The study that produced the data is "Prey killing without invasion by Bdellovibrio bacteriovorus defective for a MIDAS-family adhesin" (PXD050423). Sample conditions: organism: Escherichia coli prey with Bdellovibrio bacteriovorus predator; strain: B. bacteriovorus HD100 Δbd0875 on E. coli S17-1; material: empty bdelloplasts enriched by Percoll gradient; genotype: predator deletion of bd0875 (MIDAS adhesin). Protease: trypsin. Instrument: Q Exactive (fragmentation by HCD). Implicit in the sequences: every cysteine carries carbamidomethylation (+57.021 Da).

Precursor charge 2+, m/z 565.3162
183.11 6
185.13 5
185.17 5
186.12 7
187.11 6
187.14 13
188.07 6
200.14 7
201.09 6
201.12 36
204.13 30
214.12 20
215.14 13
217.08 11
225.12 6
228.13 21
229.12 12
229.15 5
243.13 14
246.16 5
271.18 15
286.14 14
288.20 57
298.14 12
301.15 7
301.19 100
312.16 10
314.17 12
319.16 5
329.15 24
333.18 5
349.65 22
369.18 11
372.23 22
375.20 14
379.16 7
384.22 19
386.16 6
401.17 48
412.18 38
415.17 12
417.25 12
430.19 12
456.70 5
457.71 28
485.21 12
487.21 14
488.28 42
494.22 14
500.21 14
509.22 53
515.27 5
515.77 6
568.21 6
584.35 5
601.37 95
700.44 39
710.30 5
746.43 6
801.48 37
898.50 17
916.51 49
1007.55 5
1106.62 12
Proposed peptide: (carb)-GIDTVLAELR (fairly confident)
Modifications: carbamylation on the N-terminus
Formula: C48H84N14O17
Calculated mass: 1128.6139 Da
Explained intensity: 59%
Bond coverage: 7 of 9
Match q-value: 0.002
Measured neutral mass: 1128.618 Da
Order not fixed by the main ion series: G1-I2, L9-R10
Fragment assignments:
301.19	y5++
601.37	y5
288.20	y2
916.51	y8
488.28	y4
700.44	y6
412.18	b4-H2O
801.48	y7
201.12	int(TV)
329.15	b3
214.12	b2
898.50	y8-H2O
271.18	y2-NH3
243.13	int(EL)
215.14	int(EL-CO)
229.12	int(ID)
430.19	b4
417.25	y3
314.17	int(LAE)
217.08	int(DT)
301.15	a3
186.12	a2
201.09	int(AE)
225.12	int(EL-H2O)
183.11	int(TV-H2O)
584.35	y5-NH3
185.13	int(LA)